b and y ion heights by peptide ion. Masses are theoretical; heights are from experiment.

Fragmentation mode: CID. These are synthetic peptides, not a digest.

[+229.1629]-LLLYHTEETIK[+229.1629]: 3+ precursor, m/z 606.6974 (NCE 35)
1442.809  10 <b10>
1086.599  20 <y7>
949.540  300 <y6>
869.545  190 <b5>
848.493  350 <y5>
738.419  340 <y10 2+>
732.486  529 <b4>
721.908  220 <b10 2+>
719.450  480 <y4>
665.366  559 <b9 2+>
625.335  40 <y8 2+>
614.842  390 <b8 2+>
590.407  579 <y3>
569.422  160 <b3>
550.321  609 <b7 2+>
543.803  190 <y7 2+>
489.360  549 <y2>
485.800  699 <b6 2+>
475.274  30 <y6 2+>
456.338  70 <b2>
435.276  440 <b5 2+>
376.276  999 <y1>
360.229  60 <y4 2+>
343.254  130 <b1>
188.642  10 <y1 2+>

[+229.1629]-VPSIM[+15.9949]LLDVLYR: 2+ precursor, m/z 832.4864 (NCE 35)
1489.854  40 <b11>
1335.734  999 <y11>
1326.790  30 <b10>
1238.681  20 <y10>
1213.706  30 <b9>
1151.649  10 <y9>
1114.638  330 <b8>
1038.565  50 <y8>
999.611  30 <b7>
891.530  40 <y7>
886.527  30 <b6>
778.446  50 <y6>
773.443  40 <b5>
668.371  160 <y11 2+>
665.362  60 <y5>
626.407  50 <b4>
550.335  599 <y4>
513.323  30 <b3>
451.266  30 <y3>
338.182  10 <y2>
329.239  559 <b1>

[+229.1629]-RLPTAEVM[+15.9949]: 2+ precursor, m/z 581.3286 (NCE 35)
996.604  170 <b7>
897.536  160 <b6>
776.386  40 <y7>
768.493  30 <b5>
697.456  20 <b4>
663.302  70 <y6>
566.249  40 <y5>
499.355  709 <b2>
498.806  539 <b7 2+>
465.201  20 <y4>
449.271  999 <b6 2+>
394.164  20 <y3>
386.271  80 <b1>
384.750  50 <b5 2+>
349.232  40 <b4 2+>
265.122  70 <y2>
166.053  20 <y1>

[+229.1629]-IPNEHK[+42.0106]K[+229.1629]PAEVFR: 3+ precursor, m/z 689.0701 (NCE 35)
1245.752  20 <y8>
1075.646  60 <y7>
990.557  30 <b6>
946.046  140 <b12 2+>
872.512  100 <b11 2+>
861.978  999 <y12 2+>
822.977  150 <b10 2+>
820.451  60 <b5>
813.452  30 <y11 2+>
758.456  40 <b9 2+>
756.430  30 <y10 2+>
718.388  300 <y6>
691.909  90 <y9 2+>
683.393  10 <b4>
674.411  160 <b7 2+>
623.379  190 <y8 2+>
621.336  20 <y5>
554.350  30 <b3>
550.298  20 <y4>
538.327  60 <y7 2+>
495.782  50 <b6 2+>
421.256  120 <y3>
410.729  10 <b5 2+>
343.254  290 <b1>
322.187  10 <y2>

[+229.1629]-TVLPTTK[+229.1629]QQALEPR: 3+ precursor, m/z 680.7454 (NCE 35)
933.559  30 <b13 2+>
885.032  999 <b12 2+>
855.509  50 <y13 2+>
820.511  130 <b11 2+>
805.975  50 <y12 2+>
763.969  70 <b10 2+>
749.433  100 <y11 2+>
728.450  50 <b9 2+>
664.421  30 <b8 2+>
600.392  30 <b7 2+>
543.370  90 <b3>
430.286  40 <b2>
331.218  30 <b1>
272.172  220 <y2>

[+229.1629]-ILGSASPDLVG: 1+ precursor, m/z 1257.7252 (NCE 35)
1182.693  999 <b10>
1083.625  769 <b9>
970.541  320 <b8>
802.394  410 <y9>
600.392  80 <b4>
513.360  110 <b3>

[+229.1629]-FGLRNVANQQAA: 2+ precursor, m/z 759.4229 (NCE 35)
1229.695  80 <b9>
1141.607  60 <y11>
1101.637  70 <b8>
1084.586  50 <y10>
987.594  100 <b7>
971.502  70 <y9>
916.557  50 <b6>
817.488  30 <b5>
815.401  20 <y8>
714.899  839 <b11 2+>
703.445  50 <b4>
701.358  160 <y7>
679.381  999 <b10 2+>
615.351  240 <b9 2+>
602.289  40 <y6>
571.307  20 <y11 2+>
551.322  100 <b8 2+>
547.344  30 <b3>
542.797  50 <y10 2+>
531.252  40 <y5>
494.301  30 <b7 2+>
486.254  20 <y9 2+>
458.782  10 <b6 2+>
434.260  20 <b2>
377.239  20 <b1>